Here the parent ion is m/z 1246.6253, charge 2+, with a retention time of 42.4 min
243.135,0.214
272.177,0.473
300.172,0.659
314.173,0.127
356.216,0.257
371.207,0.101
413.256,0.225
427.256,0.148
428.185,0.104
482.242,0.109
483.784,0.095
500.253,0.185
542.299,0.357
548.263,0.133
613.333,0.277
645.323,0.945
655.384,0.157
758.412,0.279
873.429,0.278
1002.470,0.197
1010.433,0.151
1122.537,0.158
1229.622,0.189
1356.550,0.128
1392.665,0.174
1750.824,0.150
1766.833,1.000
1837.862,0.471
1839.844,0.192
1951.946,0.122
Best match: WLLEIAPNYYNLEDLPNSEAK [0.99]
PTMs: none; Molecular formula: C115H170N26O36; Calculated monoisotopic mass: 2491.2271 Da; Precursor mass error: +3.6 ppm; Bond coverage: 11 of 20; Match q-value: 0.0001; Neutral mass: 2491.236 Da
Assigned peaks:
243.135,0.214 [int(LE)]
272.177,0.473 [a_2]
300.172,0.659 [b_2]
314.173,0.127 [int(EIA)]
356.216,0.257 [int(LLE)]
371.207,0.101 [n/a]
413.256,0.225 [b_3]
427.256,0.148 [int(LEIA)]
428.185,0.104 [n/a]
482.242,0.109 [n/a]
483.784,0.095 [n/a]
500.253,0.185 [n/a]
542.299,0.357 [b_4]
548.263,0.133 [y_5]
613.333,0.277 [n/a]
645.323,0.945 [y_6]
655.384,0.157 [b_5]
758.412,0.279 [y_7]
873.429,0.278 [y_8]
1002.470,0.197 [y_9]
1010.433,0.151 [n/a]
1122.537,0.158 [n/a]
1229.622,0.189 [n/a]
1356.550,0.128 [n/a]
1392.665,0.174 [y_12]
1750.824,0.150 [n/a]
1766.833,1.000 [y_15]
1837.862,0.471 [y_16]
1839.844,0.192 [n/a]
1951.946,0.122 [n/a]

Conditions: Sample conditions: organism: Plasmodium falciparum; strain: NF54; extract: streptavidin pull-down of biotinylated proteins; method: nanoLC-MS/MS Orbitrap Exploris 480 DDA positive mode. Proteins were digested with trypsin. Fragmentation method: HCD.